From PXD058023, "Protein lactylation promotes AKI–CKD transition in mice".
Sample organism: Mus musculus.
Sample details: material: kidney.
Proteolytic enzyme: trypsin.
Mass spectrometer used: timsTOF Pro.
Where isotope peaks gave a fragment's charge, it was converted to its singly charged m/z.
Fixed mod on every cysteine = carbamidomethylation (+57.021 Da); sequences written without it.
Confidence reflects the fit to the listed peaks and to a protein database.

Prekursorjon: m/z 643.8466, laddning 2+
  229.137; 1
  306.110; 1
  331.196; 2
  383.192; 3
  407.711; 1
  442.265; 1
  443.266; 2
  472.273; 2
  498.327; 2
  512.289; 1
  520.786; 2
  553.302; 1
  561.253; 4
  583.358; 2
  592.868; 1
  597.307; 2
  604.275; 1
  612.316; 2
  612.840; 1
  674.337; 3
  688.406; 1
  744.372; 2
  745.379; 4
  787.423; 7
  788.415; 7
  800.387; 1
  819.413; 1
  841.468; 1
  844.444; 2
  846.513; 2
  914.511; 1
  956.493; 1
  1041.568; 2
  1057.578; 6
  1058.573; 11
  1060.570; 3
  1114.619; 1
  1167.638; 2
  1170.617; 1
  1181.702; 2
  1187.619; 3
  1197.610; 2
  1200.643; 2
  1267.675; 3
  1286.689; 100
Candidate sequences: {"VEGK[hydroxyisobutyryl]LLDDPSK": "90%"}
Mods: hydroxyisobutyrylation on K4 | Precursor mass error: +1.6 ppm | Explained intensity: 66% | Bonds covered: 7 of 10 | Precursor neutral mass: 1285.679 Da
Peak labels: 331.196 y3, 520.786 y9-H2O++, 561.253 y5, 674.337 y6, 787.423 y7, 841.468 b7, 956.493 b8, 1058.573 y9, 1187.619 y10, 1286.689 precursor